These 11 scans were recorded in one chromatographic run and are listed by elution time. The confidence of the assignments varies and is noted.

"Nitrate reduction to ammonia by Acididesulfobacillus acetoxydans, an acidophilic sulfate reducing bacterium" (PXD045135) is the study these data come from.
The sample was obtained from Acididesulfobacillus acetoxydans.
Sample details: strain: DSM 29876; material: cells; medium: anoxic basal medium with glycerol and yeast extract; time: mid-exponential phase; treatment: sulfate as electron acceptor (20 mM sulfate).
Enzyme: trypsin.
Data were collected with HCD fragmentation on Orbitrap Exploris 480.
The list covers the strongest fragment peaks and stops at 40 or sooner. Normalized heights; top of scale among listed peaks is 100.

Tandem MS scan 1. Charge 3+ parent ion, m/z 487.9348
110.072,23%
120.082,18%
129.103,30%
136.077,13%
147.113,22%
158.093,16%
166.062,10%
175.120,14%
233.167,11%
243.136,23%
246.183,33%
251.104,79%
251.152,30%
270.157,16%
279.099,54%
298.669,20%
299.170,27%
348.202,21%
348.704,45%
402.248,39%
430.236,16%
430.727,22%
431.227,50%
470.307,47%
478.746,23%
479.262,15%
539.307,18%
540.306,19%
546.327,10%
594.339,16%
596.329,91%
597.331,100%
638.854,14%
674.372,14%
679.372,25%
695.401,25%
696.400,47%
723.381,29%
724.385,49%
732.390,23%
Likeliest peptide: NAQRFLGEGDKVK
Match confidence: 0.90
Could also be: none
Formula: C63H104N20O20; Bonds covered: 6 of 12; Stretches of unproven order: Q3-L6, G7-E8, G9-K11
Peaks accounted for: 120.082 imm. F; 129.103 y1-H2O; 147.113 y1; 158.093 a2; 246.183 y2; 546.327 y5; 638.854 y11^2; 674.372 y12^2; 732.390 y7
Probably co-isolated: DYVGHGIGR (2+, m/z 487.25): 175.120 y1; 279.099 b2; 402.248 y4; 539.307 y5; 596.329 y6; 695.401 y7

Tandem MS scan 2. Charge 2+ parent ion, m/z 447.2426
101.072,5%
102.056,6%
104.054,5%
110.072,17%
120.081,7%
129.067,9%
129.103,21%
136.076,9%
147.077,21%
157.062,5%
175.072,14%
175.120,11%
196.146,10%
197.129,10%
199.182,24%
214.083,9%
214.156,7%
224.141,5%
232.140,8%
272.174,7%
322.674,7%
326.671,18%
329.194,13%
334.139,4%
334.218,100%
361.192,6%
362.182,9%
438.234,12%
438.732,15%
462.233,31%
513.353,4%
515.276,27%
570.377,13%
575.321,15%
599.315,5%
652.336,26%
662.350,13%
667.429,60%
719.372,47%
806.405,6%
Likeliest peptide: QIHWGPR
Match confidence: 0.99
Could also be: none
Formula: C41H60N14O9; Bonds covered: 5 of 6; Stretches of unproven order: Q1-I2
Peaks accounted for: 101.072 a1; 110.072 imm. H; 175.120 y1; 214.156 a2; 224.141 b2-H2O; 272.174 y2; 326.671 y5^2; 329.194 y3; 362.182 b3-NH3; 438.234 prec-H2O^2; 438.732 prec-NH3^2; 515.276 y4; 652.336 y5; 719.372 b6

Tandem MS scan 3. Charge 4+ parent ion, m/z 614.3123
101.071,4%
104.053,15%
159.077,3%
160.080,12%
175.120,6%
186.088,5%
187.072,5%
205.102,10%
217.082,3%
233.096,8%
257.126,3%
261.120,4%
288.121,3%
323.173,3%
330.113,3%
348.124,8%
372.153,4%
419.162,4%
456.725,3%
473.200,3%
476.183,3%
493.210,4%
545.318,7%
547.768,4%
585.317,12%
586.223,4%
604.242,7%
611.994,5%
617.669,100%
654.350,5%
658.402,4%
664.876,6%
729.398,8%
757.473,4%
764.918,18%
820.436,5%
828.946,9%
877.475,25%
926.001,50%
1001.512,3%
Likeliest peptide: MTDAGQPPQAEATRQDVLGANKR
Match confidence: 0.99
Could also be: none
Formula: C100H168N34O36S; Bonds covered: 14 of 22; Stretches of unproven order: M1-T2, A12-D16, G19-K22
Peaks accounted for: 101.071 imm. Q; 104.053 imm. M; 159.077 int(DA-CO); 175.120 y1; 186.088 int(GQ); 187.072 int(DA); 205.102 a2; 217.082 int(TD); 233.096 b2; 257.126 int(AGQ); 288.121 int(TDA); 323.173 int(QPP); 330.113 b3-H2O; 348.124 b3; 372.153 int(DAGQ); 419.162 b4; 476.183 b5; 545.318 y5; 585.317 y16^3; 604.242 b6; 617.669 y17^3; 658.402 y6; 664.876 y12^2; 729.398 y13^2; 757.473 y7; 764.918 y14^2; 820.436 y15-NH3^2; 828.946 y15^2; 877.475 y16^2; 926.001 y17^2

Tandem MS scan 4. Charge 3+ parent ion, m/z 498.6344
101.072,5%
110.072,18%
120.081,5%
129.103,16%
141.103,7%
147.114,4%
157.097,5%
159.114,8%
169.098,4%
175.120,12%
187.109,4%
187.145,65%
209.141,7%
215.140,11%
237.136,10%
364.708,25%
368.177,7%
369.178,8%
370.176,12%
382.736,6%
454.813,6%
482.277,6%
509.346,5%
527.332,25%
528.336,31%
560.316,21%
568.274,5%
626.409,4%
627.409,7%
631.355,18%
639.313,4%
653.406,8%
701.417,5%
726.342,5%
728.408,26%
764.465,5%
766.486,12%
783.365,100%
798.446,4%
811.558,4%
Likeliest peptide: SVAKPLGLPAGQVTR
Match confidence: 0.90
Could also be: none
Formula: C66H116N20O19; Bonds covered: 6 of 14; Stretches of unproven order: S1-V2, A3-G7, G11-T14
Peaks accounted for: 101.072 imm. Q; 159.114 a2; 169.098 b2-H2O; 175.120 y1; 187.109 b2; 364.708 y7^2; 560.316 y5; 631.355 y6; 653.406 b7; 728.408 y7; 766.486 b8

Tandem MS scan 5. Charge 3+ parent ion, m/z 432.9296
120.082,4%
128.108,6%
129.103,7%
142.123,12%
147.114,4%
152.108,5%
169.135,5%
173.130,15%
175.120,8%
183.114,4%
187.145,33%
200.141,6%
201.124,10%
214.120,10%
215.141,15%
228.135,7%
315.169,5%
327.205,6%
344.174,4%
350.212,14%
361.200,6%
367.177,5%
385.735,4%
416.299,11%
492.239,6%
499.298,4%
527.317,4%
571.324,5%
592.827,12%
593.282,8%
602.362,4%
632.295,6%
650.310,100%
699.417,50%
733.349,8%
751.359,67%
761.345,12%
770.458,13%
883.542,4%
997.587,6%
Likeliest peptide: VTVNLAPADLRK
Match confidence: 0.99
Could also be: none
Formula: C57H101N17O17; Bonds covered: 9 of 11; Stretches of unproven order: V1-T2, A8-D9
Peaks accounted for: 129.103 y1-H2O; 147.114 y1; 152.108 y2^2; 173.130 a2; 183.114 b2-H2O; 200.141 y3-NH3^2; 201.124 b2; 315.169 int(TVN); 327.205 int(VNL); 350.212 y6^2; 385.735 y7^2; 416.299 y3; 499.298 y9^2; 527.317 b5; 602.362 y5; 699.417 y6; 770.458 y7; 883.542 y8; 997.587 y9

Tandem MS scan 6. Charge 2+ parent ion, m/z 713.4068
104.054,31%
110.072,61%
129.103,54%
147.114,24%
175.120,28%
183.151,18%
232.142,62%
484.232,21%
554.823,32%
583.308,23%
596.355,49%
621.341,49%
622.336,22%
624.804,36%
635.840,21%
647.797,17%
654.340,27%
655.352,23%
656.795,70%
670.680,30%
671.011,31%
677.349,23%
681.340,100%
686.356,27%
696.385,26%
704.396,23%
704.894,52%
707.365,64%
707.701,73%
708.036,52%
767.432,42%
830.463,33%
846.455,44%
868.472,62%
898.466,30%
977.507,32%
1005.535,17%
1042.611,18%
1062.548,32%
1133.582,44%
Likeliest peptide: VGGSPLYRPPGLGR
Match confidence: 0.60
Could also be: none
Peaks accounted for: 129.103 a2; 175.120 y1; 232.142 y2; 554.823 y10-NH3^2; 596.355 y6; 655.352 y13-NH3^2; 704.396 prec-H2O^2; 704.894 prec-NH3^2; 830.463 b8

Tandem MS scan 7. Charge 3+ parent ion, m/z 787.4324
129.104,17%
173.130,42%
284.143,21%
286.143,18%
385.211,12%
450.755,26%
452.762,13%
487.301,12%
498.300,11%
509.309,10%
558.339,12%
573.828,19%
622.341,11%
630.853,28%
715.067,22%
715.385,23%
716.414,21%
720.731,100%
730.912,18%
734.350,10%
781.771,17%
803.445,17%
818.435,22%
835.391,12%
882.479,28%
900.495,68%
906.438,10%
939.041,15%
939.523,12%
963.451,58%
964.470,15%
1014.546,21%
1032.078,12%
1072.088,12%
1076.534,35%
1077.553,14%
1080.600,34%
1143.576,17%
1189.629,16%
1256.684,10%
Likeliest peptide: SLPWIKHNKIENPSGTAGVVGR
Match confidence: 0.90
Could also be: none
Formula: C105H170N32O30; Bonds covered: 13 of 21; Stretches of unproven order: S1-L2, H7-K9, G15-T16, G18-R22
Peaks accounted for: 173.130 a2; 284.143 int(PW); 450.755 y10^2; 487.301 y5; 558.339 y6; 716.414 y8; 720.731 y20^3; 730.912 b12^2; 781.771 prec-NH3^3; 803.445 y9; 818.435 y16^2; 882.479 y17^2; 900.495 y10; 939.041 y18^2; 1014.546 y11; 1032.078 y19^2; 1072.088 y20-NH3^2; 1080.600 y20^2; 1143.576 y12; 1256.684 y13

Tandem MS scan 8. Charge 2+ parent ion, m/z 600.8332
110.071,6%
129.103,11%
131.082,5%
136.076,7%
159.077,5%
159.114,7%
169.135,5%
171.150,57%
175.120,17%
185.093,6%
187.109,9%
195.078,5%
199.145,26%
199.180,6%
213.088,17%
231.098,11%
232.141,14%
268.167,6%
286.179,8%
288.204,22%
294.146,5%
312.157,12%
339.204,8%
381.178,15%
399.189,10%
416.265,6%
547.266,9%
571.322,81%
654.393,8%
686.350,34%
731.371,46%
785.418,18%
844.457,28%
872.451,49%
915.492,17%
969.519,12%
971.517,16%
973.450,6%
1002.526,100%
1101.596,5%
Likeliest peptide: VVSALEGELQR
Match confidence: 0.99
Could also be: none
Formula: C51H89N15O18; Bonds covered: 7 of 10; Stretches of unproven order: E6-E8, L9-Q10
Peaks accounted for: 131.082 int(SA-CO); 159.077 int(SA); 159.114 int(VS-CO); 171.150 a2; 175.120 y1; 187.109 int(VS); 199.145 b2; 268.167 b3-H2O; 286.179 b3; 339.204 b4-H2O; 416.265 y3; 731.371 y6; 844.457 y7; 915.492 y8; 1002.526 y9; 1101.596 y10
Probably co-isolated: ETVSVDPADLR (2+, m/z 601.31): 231.098 b2; 288.204 y2; 571.322 y5; 686.350 y6; 785.418 y7; 872.451 y8; 971.517 y9

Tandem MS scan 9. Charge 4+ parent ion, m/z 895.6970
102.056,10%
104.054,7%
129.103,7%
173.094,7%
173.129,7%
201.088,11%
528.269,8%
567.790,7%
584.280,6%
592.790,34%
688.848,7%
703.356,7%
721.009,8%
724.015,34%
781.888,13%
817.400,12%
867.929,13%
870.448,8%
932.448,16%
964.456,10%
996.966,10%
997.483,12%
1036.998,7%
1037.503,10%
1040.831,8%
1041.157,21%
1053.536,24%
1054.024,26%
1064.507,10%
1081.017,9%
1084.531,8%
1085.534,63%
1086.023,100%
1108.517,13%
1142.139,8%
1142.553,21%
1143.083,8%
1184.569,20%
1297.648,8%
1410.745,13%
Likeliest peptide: TVNNRGVEANEILPPNM(+15.99)PGYKANPAGYSYDLAK
Match confidence: 0.60
Could also be: none
Peaks accounted for: 102.056 imm. E; 104.054 imm. M; 129.103 y1-H2O; 173.129 a2; 528.269 b10^2; 584.280 b11-NH3^2; 592.790 b11^2; 724.015 y20^3; 870.448 b8; 1036.998 y19^2; 1037.503 b10-H2O; 1084.531 y10; 1085.534 y20^2; 1184.569 b11; 1297.648 b12; 1410.745 b13

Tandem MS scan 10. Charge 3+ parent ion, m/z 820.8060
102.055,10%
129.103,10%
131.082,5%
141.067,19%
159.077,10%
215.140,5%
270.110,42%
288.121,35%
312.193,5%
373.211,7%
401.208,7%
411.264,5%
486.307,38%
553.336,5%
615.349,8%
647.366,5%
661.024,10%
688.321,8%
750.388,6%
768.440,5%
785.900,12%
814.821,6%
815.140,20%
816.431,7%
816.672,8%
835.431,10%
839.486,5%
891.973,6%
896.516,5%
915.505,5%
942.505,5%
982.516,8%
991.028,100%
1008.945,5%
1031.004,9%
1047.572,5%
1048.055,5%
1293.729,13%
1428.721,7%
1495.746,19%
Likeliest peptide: QALIKDKRFENLYLLPAAQTK
Match confidence: 0.60
Could also be: none
Peaks accounted for: 102.055 imm. E; 129.103 y1-H2O; 615.349 y6; 815.140 prec-NH3^3; 896.516 y15^2

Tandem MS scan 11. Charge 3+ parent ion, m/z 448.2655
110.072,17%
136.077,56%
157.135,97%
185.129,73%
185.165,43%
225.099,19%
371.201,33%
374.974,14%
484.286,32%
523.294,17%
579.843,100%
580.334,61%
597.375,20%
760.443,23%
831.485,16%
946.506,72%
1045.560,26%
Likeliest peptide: IALVDAYLLSHK
Match confidence: 0.99
Could also be: none
Formula: C63H103N15O17; Bonds covered: 8 of 11; Stretches of unproven order: I1-A2, S10-K12
Peaks accounted for: 110.072 imm. H; 136.077 imm. Y; 157.135 a2; 185.129 b2; 225.099 int(SH); 371.201 y3; 484.286 y4; 523.294 y9^2; 579.843 y10^2; 580.334 y5-NH3; 597.375 y5; 760.443 y6; 831.485 y7; 946.506 y8; 1045.560 y9